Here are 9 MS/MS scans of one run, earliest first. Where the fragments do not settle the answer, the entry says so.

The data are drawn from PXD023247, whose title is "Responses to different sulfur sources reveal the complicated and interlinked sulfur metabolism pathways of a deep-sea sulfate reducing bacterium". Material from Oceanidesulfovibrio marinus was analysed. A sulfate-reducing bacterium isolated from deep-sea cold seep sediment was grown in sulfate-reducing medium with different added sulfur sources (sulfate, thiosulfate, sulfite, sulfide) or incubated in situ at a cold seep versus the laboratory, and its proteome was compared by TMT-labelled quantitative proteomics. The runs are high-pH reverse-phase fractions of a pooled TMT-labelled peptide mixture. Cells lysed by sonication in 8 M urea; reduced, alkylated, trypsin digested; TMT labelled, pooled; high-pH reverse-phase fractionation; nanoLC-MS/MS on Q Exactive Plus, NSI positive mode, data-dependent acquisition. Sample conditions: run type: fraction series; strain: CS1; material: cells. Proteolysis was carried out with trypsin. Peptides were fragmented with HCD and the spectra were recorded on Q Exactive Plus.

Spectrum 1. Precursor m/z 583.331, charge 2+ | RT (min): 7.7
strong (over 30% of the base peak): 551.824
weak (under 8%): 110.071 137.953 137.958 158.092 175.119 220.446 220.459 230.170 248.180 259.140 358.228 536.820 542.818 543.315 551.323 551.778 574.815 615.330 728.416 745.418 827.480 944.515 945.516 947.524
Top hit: unidentified
Measured neutral mass: 1164.647 Da

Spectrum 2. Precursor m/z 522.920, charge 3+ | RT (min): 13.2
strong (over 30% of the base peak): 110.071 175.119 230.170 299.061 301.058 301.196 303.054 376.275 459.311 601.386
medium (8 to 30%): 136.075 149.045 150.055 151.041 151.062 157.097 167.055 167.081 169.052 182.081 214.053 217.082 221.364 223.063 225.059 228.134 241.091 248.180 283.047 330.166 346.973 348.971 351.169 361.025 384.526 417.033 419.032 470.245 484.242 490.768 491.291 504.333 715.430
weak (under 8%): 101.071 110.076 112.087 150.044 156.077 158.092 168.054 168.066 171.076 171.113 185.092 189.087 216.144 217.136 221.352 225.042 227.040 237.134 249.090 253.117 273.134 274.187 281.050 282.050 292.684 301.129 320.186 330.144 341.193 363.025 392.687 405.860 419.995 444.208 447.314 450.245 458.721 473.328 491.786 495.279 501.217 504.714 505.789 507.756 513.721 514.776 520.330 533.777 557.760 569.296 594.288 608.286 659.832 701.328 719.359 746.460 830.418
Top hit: not identified
Measured neutral mass: 1565.738 Da

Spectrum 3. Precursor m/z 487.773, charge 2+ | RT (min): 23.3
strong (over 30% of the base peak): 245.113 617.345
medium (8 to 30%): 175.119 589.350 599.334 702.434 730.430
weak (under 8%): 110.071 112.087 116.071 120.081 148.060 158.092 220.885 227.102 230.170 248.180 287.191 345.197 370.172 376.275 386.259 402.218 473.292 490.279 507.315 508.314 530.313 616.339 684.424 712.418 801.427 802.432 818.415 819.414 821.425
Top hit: (+229.16)-GVSGSIPE, 0.95
PTMs: a TMT 6/10/11-plex tag on the N-terminus | Share of listed intensity explained: 82% | Measured neutral mass: 973.531 Da | Residues whose order the peaks leave open: none
Annotation: y1 = 148.060, y2-H2O = 227.102, tag ion = 230.170, y2 = 245.113, b1 = 287.191, b2 = 386.259, b3 = 473.292, b4 = 530.313, a5 = 589.350, b5-H2O = 599.334, b5 = 617.345, a6 = 702.434, b6-H2O = 712.418, b6 = 730.430

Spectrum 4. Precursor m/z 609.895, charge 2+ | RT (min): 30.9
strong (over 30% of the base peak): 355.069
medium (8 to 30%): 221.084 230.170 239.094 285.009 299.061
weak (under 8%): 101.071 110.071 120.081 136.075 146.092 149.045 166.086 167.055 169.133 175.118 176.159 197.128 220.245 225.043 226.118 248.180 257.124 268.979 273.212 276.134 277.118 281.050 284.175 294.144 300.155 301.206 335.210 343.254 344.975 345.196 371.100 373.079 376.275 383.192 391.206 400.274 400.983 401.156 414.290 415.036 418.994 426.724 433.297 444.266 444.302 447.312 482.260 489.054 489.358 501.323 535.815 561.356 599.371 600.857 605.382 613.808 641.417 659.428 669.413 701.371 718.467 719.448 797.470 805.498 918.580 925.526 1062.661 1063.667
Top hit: none found
Measured neutral mass: 1217.775 Da

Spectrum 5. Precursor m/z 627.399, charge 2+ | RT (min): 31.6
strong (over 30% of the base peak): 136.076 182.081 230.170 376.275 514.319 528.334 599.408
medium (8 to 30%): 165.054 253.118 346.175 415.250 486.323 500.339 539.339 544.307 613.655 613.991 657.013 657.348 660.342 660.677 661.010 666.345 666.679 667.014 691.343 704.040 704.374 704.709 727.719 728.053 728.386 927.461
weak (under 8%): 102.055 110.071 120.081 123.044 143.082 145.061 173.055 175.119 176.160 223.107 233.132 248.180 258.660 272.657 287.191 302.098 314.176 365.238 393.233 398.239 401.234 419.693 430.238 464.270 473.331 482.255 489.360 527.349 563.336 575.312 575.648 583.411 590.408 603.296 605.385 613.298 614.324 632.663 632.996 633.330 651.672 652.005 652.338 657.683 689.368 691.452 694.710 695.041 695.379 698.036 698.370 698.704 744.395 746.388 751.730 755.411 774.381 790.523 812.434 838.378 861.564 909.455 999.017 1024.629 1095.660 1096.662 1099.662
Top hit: unidentified
Measured neutral mass: 1252.783 Da

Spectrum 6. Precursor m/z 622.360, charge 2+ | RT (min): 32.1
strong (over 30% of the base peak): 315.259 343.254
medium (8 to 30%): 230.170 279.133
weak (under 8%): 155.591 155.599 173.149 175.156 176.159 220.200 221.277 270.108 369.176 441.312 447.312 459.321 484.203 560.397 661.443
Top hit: unassigned
Measured neutral mass: 1242.705 Da

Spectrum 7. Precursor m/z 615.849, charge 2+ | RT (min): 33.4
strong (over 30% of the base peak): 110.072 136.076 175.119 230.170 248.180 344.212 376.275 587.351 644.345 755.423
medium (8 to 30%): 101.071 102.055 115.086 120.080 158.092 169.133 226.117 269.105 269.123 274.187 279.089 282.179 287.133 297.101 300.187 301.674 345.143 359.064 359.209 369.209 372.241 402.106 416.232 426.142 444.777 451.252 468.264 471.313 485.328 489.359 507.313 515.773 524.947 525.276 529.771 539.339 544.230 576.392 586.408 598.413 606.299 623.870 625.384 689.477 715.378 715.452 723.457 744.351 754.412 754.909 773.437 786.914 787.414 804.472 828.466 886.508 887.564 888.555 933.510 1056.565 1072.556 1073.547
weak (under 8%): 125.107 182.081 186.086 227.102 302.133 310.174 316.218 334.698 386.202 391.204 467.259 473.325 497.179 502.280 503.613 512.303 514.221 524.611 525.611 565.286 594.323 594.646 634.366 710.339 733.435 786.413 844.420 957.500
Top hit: (+229.16)-GELDALVER, 0.70
Measured neutral mass: 1229.683 Da
Annotation: Imm-E = 102.055, y1-NH3 = 158.092, y1 = 175.119, tag ion = 230.170, y2-NH3 = 287.133, y3-NH3 = 386.202, b2 = 416.232, y5 = 587.351, b4 = 644.345, b5 = 715.378, b6 = 828.466

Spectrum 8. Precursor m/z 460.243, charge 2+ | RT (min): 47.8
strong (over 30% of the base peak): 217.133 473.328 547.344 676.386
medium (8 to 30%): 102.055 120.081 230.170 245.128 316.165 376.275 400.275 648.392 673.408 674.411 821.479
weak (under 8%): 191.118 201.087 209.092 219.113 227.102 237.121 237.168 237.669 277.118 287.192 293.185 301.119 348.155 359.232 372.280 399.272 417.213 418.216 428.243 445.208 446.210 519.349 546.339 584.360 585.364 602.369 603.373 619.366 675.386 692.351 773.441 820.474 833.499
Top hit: none found
Measured neutral mass: 918.471 Da

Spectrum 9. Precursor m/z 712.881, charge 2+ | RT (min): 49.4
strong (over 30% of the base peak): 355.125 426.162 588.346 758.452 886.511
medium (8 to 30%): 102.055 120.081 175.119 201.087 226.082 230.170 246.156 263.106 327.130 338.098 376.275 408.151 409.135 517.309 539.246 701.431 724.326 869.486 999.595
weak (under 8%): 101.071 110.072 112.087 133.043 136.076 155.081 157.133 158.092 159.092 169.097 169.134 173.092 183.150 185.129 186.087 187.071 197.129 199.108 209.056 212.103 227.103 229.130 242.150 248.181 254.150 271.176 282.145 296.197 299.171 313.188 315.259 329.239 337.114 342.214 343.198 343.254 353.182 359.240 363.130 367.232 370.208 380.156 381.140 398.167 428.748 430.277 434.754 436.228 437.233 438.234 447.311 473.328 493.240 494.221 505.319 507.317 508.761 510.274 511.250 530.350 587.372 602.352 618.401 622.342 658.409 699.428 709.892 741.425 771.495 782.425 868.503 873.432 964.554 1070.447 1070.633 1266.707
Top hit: unknown
Measured neutral mass: 1423.747 Da